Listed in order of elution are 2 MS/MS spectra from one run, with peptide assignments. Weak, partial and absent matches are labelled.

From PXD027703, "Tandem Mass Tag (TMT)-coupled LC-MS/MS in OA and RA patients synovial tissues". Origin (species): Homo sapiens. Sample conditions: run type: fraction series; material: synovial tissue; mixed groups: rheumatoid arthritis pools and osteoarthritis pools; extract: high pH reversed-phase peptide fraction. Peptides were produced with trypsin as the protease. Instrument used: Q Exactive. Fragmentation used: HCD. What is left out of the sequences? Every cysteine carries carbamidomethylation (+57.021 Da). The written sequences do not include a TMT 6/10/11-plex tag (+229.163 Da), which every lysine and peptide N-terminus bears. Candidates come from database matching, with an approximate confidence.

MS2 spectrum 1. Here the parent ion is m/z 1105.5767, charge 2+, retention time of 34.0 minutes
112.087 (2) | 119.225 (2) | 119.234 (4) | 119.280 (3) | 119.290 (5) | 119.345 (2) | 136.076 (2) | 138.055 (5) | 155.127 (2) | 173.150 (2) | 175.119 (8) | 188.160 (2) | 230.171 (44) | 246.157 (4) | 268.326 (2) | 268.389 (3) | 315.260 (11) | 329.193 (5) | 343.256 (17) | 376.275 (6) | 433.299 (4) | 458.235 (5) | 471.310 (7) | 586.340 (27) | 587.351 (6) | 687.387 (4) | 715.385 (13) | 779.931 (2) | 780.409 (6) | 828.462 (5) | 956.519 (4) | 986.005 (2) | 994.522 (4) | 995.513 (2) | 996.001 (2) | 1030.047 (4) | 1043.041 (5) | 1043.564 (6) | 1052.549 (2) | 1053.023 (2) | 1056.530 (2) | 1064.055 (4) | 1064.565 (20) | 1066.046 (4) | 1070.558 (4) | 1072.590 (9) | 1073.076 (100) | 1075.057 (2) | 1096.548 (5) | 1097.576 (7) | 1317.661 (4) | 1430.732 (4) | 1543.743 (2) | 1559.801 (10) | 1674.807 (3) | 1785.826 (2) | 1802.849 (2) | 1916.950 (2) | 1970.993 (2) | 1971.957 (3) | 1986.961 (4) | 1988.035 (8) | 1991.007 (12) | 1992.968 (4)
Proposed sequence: LQDEIQNMKEEM(ox)AR picked at isotope +1, probability 80%; alternatively LQDEIQNM(ox)KEEMAR picked at isotope +1, probability 20%
Protein's organism: Homo sapiens
Annotated peaks, taking the likeliest candidate:
m/z 1073.076: precursor-CH4SO 2+
m/z 230.171: whole tag
m/z 586.340: b3
m/z 343.256: b1
m/z 715.385: b4
m/z 315.260: a1
m/z 1559.801: y11-CH4SO
m/z 175.119: y1
m/z 471.310: b2
m/z 828.462: b5
m/z 329.193: y3-CH4SO
m/z 1096.548: precursor-NH3 2+
m/z 458.235: y4-CH4SO
m/z 246.157: y2
m/z 687.387: a4
m/z 1070.558: b7
m/z 956.519: b6
m/z 112.087: imm R-NH3
m/z 779.931: b9 2+
m/z 1052.549: b7-H2O

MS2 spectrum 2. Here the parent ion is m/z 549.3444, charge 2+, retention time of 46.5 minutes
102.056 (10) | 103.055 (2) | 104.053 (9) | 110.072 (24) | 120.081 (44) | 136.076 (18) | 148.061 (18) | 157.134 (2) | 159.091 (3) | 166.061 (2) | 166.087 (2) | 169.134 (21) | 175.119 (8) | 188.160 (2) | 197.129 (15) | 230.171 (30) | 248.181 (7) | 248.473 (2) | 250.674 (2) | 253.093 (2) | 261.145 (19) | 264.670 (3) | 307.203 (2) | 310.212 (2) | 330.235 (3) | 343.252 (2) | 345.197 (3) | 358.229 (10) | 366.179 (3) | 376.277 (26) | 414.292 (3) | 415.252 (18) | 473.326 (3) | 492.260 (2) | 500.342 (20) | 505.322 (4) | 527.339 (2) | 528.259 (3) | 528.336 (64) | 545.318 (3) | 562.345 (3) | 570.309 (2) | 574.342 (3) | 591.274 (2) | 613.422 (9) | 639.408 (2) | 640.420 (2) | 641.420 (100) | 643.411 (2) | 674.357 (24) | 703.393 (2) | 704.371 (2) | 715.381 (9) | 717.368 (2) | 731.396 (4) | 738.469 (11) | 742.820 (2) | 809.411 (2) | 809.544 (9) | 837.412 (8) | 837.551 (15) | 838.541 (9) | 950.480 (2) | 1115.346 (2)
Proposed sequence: QGLLPVLE, probability 99%
Theoretical neutral mass: 1096.6695 Da; Bond coverage: 7 of 7; Order not fixed by the main ion series: none
Annotated peaks:
m/z 641.420: b4
m/z 528.336: b3
m/z 230.171: whole tag
m/z 169.134: internal PV-CO
m/z 500.342: a3
m/z 261.145: y2
m/z 415.252: b2
m/z 148.061: y1
m/z 197.129: internal PV
m/z 738.469: b5
m/z 102.056: imm E
m/z 358.229: b1
m/z 613.422: a4
m/z 330.235: a1
m/z 310.212: internal LPV